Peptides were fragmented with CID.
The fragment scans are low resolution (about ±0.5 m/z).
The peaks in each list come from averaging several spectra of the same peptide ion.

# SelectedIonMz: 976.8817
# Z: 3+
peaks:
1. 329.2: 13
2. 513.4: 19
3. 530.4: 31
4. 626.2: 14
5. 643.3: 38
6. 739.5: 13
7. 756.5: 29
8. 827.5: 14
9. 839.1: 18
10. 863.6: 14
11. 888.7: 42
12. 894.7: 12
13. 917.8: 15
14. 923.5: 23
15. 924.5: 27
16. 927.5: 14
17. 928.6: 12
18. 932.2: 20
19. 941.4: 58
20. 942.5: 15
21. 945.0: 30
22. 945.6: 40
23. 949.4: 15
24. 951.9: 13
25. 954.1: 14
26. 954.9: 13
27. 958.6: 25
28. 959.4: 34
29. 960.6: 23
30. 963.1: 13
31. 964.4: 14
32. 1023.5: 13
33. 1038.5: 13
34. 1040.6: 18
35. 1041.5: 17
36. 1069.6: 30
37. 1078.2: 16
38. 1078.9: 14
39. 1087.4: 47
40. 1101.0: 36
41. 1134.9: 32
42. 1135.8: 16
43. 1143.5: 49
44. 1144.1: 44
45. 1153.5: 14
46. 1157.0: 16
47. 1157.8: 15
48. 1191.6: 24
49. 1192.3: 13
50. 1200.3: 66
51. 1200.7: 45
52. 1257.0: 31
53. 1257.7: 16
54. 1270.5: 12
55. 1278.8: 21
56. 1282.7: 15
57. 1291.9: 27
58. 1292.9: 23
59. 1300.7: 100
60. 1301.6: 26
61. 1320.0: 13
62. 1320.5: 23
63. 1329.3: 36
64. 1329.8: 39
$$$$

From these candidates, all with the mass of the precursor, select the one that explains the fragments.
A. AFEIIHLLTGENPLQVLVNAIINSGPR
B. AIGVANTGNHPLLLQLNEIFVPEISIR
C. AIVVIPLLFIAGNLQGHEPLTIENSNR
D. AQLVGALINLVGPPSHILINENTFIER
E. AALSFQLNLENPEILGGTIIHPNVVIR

The answer is A. Counting the matched b and y ions gives 20 for A, 5 for B, 1 for C, 3 for D and 3 for E.

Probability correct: 0.99
Peak identities:
- y3, 329.2
- y5, 530.4
- y6, 643.3
- y7, 756.5
- y8, 827.5
- b15 2+, 839.1
- b16 2+, 888.7
- y17 2+, 917.8
- y9-H2O, 923.5
- y9-NH3, 924.5
- y9, 941.4
- y9 M+1, 942.5
- b17 2+, 945.0
- y10-NH3, 1023.5
- b9, 1038.5
- y10, 1040.6
- b20-H2O 2+, 1078.2
- b20 2+, 1087.4
- b21 2+, 1143.5
- y11, 1153.5
- b22 2+, 1200.3
- b23 2+, 1257.0
- b24 2+, 1300.7
- b25 2+, 1329.3